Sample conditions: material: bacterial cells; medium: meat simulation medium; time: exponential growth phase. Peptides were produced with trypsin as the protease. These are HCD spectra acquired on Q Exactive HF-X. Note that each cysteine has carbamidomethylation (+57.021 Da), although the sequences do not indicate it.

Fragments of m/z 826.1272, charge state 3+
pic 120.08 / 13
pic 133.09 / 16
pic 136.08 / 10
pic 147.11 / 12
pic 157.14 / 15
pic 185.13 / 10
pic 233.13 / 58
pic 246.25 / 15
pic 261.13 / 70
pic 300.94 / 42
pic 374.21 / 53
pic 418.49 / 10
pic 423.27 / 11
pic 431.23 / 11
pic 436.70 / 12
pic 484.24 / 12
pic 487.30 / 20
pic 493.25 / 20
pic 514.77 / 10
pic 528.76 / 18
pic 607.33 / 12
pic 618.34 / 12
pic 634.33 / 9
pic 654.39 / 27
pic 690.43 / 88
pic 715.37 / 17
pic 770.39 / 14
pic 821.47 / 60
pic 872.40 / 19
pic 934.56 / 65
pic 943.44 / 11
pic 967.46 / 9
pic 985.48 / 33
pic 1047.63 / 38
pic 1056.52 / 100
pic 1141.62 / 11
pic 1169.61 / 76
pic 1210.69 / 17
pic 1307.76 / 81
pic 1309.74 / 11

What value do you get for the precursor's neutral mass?
Multiplying (m/z − 1.00728) by 3 gives a neutral mass of 2475.360 Da.

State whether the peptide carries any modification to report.
Yes. Modification(s): deamidation on N3.

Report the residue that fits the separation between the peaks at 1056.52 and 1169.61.
That is a gap of 113.09, so it matches leucine or isoleucine (L/I) (residue mass 113.08).

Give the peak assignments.
- 1056.52: b10
- 690.43: y6
- 1307.76: y11
- 1169.61: b11
- 261.13: PY internal
- 934.56: y8
- 821.47: y7
- 233.13: PY-CO internal
- 374.21: LPY internal
- 1047.63: y9
- 985.48: b9
- 654.39: y11++
- 487.30: LPYL internal
- 493.25: b9++
- 528.76: b10++
- 1210.69: y10
- 715.37: b13++
- 157.14: a2
- 770.39: b7
- 618.34: PYLIM internal
- 147.11: y1
- 484.24: b9-H2O++
- 607.33: b6
- 423.27: y3
- 1141.62: a11
- 431.23: PVAY internal
- 185.13: b2
- 136.08: imm. Y
- 967.46: b9-H2O

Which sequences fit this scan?
AIN[Deamidated]GHLYSQALPYLIMPVAYLK
Est. probability: 90%

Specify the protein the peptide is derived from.
Uncharacterized protein (CKN69_01960, A0A2R7ZZM8, Carnobacterium divergens), residues 363 to 384.

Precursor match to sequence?
Calculated m/z 826.1151 implies an error of +14.6 ppm.

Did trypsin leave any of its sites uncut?
No missed cleavages.